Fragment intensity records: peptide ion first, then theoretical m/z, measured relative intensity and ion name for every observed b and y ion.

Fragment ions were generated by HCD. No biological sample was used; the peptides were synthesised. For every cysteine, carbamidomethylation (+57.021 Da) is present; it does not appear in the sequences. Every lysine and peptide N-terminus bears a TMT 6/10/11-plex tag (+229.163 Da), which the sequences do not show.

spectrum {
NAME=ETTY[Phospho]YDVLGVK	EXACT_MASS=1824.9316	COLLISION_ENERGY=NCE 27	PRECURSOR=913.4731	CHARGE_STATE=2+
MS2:
• 359.2128 48 b1
• 376.2757 100 y1
• 460.2605 20 b2
• 475.3441 16 y2
• 532.3656 66 y3
• 561.3082 9 b3
• 645.4497 32 y4
• 744.5181 63 y5
• 804.3378 8 b4
• 859.5450 13 y6
• 967.4011 8 b5
• 1022.6083 10 y7
• 1082.4281 53 b6
• 1181.4965 23 b7
• 1294.5806 25 b8
• 1351.6021 9 b9
• 1366.6857 9 y9
• 1450.6704 20 b10
• 1467.7334 12 y10
}

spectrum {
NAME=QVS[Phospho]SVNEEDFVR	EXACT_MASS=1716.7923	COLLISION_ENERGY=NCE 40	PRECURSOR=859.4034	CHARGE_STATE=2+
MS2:
• 175.1190 86 y1
• 274.1874 7 y2
• 358.2288 94 b1
• 421.2558 100 y3
• 457.2972 25 b2
• 536.2827 26 y4
• 665.3253 17 y5
• 794.3679 6 y6
• 908.4108 8 y7
• 1007.4792 7 y8
• 1094.5112 8 y9
}

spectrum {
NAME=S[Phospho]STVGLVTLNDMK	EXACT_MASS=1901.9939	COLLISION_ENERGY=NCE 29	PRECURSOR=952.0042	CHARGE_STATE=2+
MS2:
• 376.2757 56 y1
• 397.1686 37 b1
• 507.3162 100 y2
• 622.3431 13 y3
• 684.3167 10 b4
• 736.3861 28 y4
• 741.3381 8 b5
• 849.4702 26 y5
• 854.4222 31 b6
• 950.5178 64 y6
• 953.4906 76 b7
• 1049.5863 28 y7
• 1219.6918 41 y9
• 1318.7601 12 y10
• 1396.6923 8 b11
• 1506.8398 7 y12
}

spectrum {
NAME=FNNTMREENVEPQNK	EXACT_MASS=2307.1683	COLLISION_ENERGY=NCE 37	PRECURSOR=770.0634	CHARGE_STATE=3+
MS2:
• 358.2186 14 y4(2+)
• 376.2757 26 y1
• 377.2386 10 b1
• 490.3187 31 y2
• 497.2605 10 b6(2+)
• 561.7818 2 b7(2+)
• 605.3245 10 b3
• 618.3773 12 y3
• 626.3031 19 b8(2+)
• 683.3246 29 b9(2+)
• 706.3721 14 b4
• 715.4300 100 y4
• 732.8588 14 b10(2+)
• 797.3801 43 b11(2+)
• 801.9090 2 y11(2+)
• 837.4127 14 b5
• 844.4726 17 y5
• 845.9064 5 b12(2+)
• 852.4329 2 y12(2+)
• 909.4543 5 y13(2+)
• 909.9357 7 b13(2+)
• 943.5410 5 y6
• 966.4758 10 y14(2+)
• 966.9572 10 b14(2+)
• 1057.5840 7 y7
• 1186.6266 2 y8
• 1251.5989 5 b8
• 1365.6418 5 b9
• 1464.7103 2 b10
• 1593.7529 14 b11
}

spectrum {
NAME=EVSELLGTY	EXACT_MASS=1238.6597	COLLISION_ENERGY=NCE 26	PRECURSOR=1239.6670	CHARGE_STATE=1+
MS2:
• 359.2128 9 b1
• 458.2812 16 b2
• 545.3132 9 b3
• 674.3558 43 b4
• 787.4399 81 b5
• 900.5240 100 b6
• 957.5454 38 b7
• 1058.5931 44 b8
}

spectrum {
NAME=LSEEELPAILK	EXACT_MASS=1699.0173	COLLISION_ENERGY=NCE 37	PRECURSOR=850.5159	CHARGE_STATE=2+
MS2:
• 343.2543 32 b1
• 376.2757 53 y1
• 430.2863 15 b2
• 489.3598 40 y2
• 559.3289 21 b3
• 602.4438 19 y3
• 673.4810 7 y4
• 688.3715 34 b4
• 770.5338 93 y5
• 817.4141 100 b5
• 883.6178 16 y6
• 930.4982 69 b6
• 1012.6604 8 y7
• 1027.5509 8 b7
• 1098.5880 24 b8
• 1141.7030 7 y8
• 1211.6721 13 b9
• 1270.7456 3 y9
• 1324.7561 7 b10
• 1357.7776 11 y10
}

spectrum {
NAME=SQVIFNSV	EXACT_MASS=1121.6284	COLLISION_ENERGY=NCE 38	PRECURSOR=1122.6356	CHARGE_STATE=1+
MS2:
• 317.2022 26 b1
• 445.2608 100 b2
• 544.3292 80 b3
• 657.4133 33 b4
• 804.4817 9 b5
• 918.5247 5 b6
}

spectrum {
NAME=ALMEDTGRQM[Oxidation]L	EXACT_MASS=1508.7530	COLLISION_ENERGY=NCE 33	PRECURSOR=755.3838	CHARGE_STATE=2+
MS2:
• 132.1019 3 y1
• 279.1373 7 y2
• 301.2073 33 b1
• 414.2914 23 b2
• 545.3318 16 b3
• 552.2895 28 b8(2+)
• 616.3188 10 b9(2+)
• 620.3185 3 y5
• 674.3745 16 b4
• 721.3661 50 y6
• 789.4014 100 b5
• 836.3931 6 y7
• 890.4491 8 b6
• 947.4705 9 b7
• 965.4357 6 y8
• 1096.4762 9 y9
• 1103.5717 2 b8
• 1209.5602 9 y10
}

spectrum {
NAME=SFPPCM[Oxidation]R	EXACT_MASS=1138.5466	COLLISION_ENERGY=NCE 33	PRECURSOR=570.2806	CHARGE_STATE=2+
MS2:
• 175.1190 44 y1
• 317.2022 41 b1
• 322.1544 3 y2
• 464.2707 100 b2
• 579.2378 3 y4
• 676.2905 26 y5
• 818.4068 26 b5
• 823.3589 8 y6
• 965.4422 7 b6
}

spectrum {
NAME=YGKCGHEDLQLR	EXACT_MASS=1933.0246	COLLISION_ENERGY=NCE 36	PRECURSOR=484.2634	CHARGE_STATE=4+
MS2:
• 175.1190 23 y1
• 288.2030 11 y2
• 387.8795 14 b6(3+)
• 393.2336 4 b1
• 404.2601 18 b3(2+)
• 416.2616 17 y3
• 430.8937 13 b7(3+)
• 450.2550 2 b2
• 455.7407 6 y7(2+)
• 469.2360 48 b8(3+)
• 506.9307 5 b9(3+)
• 512.7861 100 b5(2+)
• 514.6067 4 y11(3+)
• 529.3456 41 y4
• 581.3156 19 b6(2+)
• 587.3116 5 b11(3+)
• 644.3726 46 y5
• 645.8369 2 b7(2+)
• 703.3503 11 b8(2+)
• 759.8924 2 b9(2+)
• 771.4064 3 y11(2+)
• 773.4152 44 y6
• 823.9217 1 b10(2+)
• 910.4741 3 y7
• 967.4955 3 y8
• 1127.5262 1 y9
}

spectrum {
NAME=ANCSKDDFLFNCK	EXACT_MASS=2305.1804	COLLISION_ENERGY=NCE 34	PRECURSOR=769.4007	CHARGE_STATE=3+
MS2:
• 301.2073 11 b1
• 376.2757 16 y1
• 415.2502 6 b2
• 510.2891 5 b5(2+)
• 536.3064 14 y2
• 567.8025 34 b6(2+)
• 575.2809 2 b3
• 625.3160 100 b7(2+)
• 650.3493 19 y3
• 662.3129 3 b4
• 698.8502 21 b8(2+)
• 755.3922 25 b9(2+)
• 797.4177 21 y4
• 822.9446 2 y9(2+)
• 828.9265 9 b10(2+)
• 866.4606 2 y10(2+)
• 885.9479 6 b11(2+)
• 910.5018 7 y5
• 946.4760 2 y11(2+)
• 965.9632 1 b12(2+)
• 1003.4974 5 y12(2+)
• 1057.5702 18 y6
• 1172.5972 6 y7
• 1249.6248 3 b7
• 1287.6241 2 y8
• 1396.6931 1 b8
}

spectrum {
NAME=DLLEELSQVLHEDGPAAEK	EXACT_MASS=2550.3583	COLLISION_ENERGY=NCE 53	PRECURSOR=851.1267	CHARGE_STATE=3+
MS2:
• 345.1971 100 b1
• 376.2757 27 y1
• 458.2812 86 b2
• 505.3183 11 y2
• 571.3653 73 b3
• 576.3555 10 y3
• 647.3926 4 y4
• 700.4079 86 b4
• 744.4453 4 y5
• 801.4668 30 y6
• 829.4504 87 b5
• 942.5345 15 b6
• 1029.5665 7 b7
}

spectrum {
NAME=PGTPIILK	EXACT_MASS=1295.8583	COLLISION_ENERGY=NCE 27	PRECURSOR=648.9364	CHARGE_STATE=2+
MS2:
• 327.2230 2 b1
• 376.2757 39 y1
• 384.2444 15 b2
• 406.7940 2 y5(2+)
• 485.2921 100 b3
• 489.3598 25 y2
• 602.4438 17 y3
• 695.4290 12 b5
• 715.5280 2 y4
• 812.5807 62 y5
• 913.6284 4 y6
• 921.5970 9 b7
• 970.6498 4 y7
}

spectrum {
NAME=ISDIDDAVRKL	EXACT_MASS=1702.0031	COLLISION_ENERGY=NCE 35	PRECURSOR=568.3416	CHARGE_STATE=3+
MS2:
• 323.2341 1 y3(2+)
• 343.2543 11 b1
• 372.7683 2 y4(2+)
• 408.2869 100 y5(2+)
• 430.2863 3 b2
• 465.8003 81 y6(2+)
• 489.3598 14 y2
• 523.3138 4 y7(2+)
• 545.3132 38 b3
• 579.8558 40 y8(2+)
• 607.8326 4 b9(2+)
• 637.3693 2 y9(2+)
• 658.3973 8 b4
• 680.8853 16 y10(2+)
• 773.4243 77 b5
• 815.5665 1 y5
• 888.4512 30 b6
• 959.4883 7 b7
}